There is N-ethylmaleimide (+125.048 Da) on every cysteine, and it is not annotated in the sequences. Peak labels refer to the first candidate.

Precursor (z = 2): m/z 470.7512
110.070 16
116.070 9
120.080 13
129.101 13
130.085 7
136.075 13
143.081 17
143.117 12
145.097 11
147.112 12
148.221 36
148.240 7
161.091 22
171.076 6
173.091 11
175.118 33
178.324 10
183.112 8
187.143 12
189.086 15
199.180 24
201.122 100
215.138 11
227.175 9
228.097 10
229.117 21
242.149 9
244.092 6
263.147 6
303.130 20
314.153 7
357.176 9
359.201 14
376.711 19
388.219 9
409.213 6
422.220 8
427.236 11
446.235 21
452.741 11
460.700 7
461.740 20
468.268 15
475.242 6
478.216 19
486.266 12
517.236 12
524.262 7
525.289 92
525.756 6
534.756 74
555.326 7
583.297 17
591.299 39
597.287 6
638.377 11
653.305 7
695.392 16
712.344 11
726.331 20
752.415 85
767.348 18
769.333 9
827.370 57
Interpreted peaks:
y1 +R: 175.12
y4 +GVH: 468.27
y5 +G: 525.29
y5 2+: 263.15
y6 +I: 638.38
y7 +G: 695.39
y8 +G: 752.42
y8 2+: 376.71
y9 2+ +T: 427.24
b2 +ST: 189.09
b4 +GG: 303.13
b2-H2O: 171.08
b3-H2O: 228.10
a2: 161.09
prec-H2O 2+: 461.74
immonium H: 110.07
Leading candidate: STGGIGGVHR
Posterior probability: 99%
Precursor error: -0.8 ppm; Cleavages seen: 7 of 9; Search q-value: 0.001; Precursor neutral mass: 939.488 Da

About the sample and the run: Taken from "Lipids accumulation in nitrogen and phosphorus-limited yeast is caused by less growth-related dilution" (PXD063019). The study covers Yarrowia lipolytica and Rhodotorula toruloides. The sample: strain: IFO0880; material: cells; method: label-free data-dependent acquisition, Orbitrap Fusion Lumos. The digest was prepared with trypsin. The fragmentation method was HCD.